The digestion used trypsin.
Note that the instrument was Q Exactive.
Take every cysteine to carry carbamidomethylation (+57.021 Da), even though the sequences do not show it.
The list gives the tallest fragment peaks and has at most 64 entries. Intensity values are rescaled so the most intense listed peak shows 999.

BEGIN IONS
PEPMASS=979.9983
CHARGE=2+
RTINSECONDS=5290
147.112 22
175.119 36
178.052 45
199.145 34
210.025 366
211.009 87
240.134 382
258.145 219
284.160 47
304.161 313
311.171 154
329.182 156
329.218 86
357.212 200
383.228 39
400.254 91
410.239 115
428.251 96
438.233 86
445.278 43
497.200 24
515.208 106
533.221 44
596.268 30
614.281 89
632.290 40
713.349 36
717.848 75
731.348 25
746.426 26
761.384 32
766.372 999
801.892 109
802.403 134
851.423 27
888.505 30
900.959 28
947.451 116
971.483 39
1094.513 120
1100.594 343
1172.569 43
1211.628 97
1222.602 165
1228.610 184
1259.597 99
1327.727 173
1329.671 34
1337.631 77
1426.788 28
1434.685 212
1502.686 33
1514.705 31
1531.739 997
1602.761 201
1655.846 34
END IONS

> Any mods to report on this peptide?
No modifications to list.

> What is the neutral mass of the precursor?
Neutral mass: 1957.982 Da; formula: (m/z − 1.00728) × 2.

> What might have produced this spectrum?
GTVVAPPDKFGETLQDER (0.99)

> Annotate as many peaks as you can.
ion	m/z
y1	175.12
internal-VV	199.15
b3-18	240.13
b3	258.15
y2	304.16
a4	329.22
b4	357.21
a5	400.25
b5-18	410.24
b5	428.25
internal-PPDK	438.23
y12^2	717.85
y6	761.38
y13^2	766.37
y14^2	801.89
y15^2	851.42
y16^2	900.96
y8	947.45
precursor-17^2	971.48
y9	1094.51
y10	1222.60
y11	1337.63
y12	1434.69
y13-17	1514.71
y13	1531.74
y14	1602.76
Probably co-isolated: DTTGSAVVQPDAATSIQVAK (2+, m/z 980.01): y1 147.11, y4 445.28, b6 533.22, b7 632.29, y11 1100.59, y13 1327.73, y14 1426.79